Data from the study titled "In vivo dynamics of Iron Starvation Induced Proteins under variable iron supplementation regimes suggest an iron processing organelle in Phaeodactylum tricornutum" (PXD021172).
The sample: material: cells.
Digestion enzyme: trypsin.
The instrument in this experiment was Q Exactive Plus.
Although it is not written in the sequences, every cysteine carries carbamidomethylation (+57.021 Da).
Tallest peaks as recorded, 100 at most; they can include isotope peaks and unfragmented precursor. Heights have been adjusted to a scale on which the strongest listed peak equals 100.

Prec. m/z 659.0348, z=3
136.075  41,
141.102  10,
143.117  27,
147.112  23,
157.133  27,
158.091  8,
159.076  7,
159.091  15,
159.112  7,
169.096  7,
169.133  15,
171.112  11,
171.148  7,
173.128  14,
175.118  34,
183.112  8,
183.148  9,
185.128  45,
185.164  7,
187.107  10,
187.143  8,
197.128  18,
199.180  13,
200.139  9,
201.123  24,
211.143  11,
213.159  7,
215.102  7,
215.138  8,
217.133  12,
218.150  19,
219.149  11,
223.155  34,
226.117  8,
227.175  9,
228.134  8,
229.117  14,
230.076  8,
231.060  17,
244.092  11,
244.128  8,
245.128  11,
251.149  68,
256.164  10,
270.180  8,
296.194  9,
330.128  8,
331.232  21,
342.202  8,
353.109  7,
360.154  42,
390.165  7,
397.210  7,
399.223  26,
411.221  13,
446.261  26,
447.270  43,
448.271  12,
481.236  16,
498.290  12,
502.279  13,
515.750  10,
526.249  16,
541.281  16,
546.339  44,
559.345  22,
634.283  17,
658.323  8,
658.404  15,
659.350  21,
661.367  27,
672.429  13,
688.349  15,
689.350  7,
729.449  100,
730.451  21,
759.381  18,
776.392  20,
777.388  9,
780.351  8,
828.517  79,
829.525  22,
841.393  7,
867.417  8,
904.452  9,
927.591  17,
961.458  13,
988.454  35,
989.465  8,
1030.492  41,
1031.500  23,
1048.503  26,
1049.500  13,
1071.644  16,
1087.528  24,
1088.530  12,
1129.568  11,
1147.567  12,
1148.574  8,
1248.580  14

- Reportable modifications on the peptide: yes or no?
  No, nothing to report.

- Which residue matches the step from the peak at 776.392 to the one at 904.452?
  The two peaks differ by 128.060; this matches glutamine (Q), residue mass 128.059.

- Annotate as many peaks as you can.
  y1 = 147.112, y2 = 218.150, y3 = 331.232, y4 = 446.261, y5 = 559.345, y6 = 672.429, y7 = 729.449, y8 = 828.517, y9 = 927.591, y11 = 1071.644, b2 = 251.149, b4 = 447.270, b5 = 546.339, b6 = 661.367, b7 = 776.392, b8 = 904.452, b9++ = 481.236, b10 = 1048.503, b11 = 1147.567, y2-H2O = 200.139, y2-NH3 = 201.123, b10-H2O = 1030.492, b10-H2O++ = 515.750, b11-H2O = 1129.568, a2 = 223.155, internal GL-CO = 143.117, internal IA-CO = 157.133, internal SV-CO = 159.112, internal SV-H2O = 169.096, internal PV-CO = 169.133, internal GL = 171.112, internal LP-CO = 183.148, internal IA = 185.128, internal SV = 187.107, internal PV = 197.128, internal LL-CO = 199.180, internal LP = 211.143, internal VD = 215.102, internal GSV-H2O = 226.117, internal LL = 227.175, internal LD = 229.117, internal DD = 231.060, internal DQ = 244.092, internal GSV = 244.128, internal VVG = 256.164, internal VGL = 270.180, internal PVV = 296.194, internal VDD = 330.128, internal LLD = 342.202, internal GLLD = 399.223, internal PVVD = 411.221, internal PVVDD = 526.249, b4 isotope = 448.271, y7 isotope = 730.451, y8 isotope = 829.525, b10-H2O isotope = 1031.500, b10 isotope = 1049.500, b11 isotope = 1148.574

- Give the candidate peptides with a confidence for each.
  HLPVVDDQGSVVGLLDIAK, 99%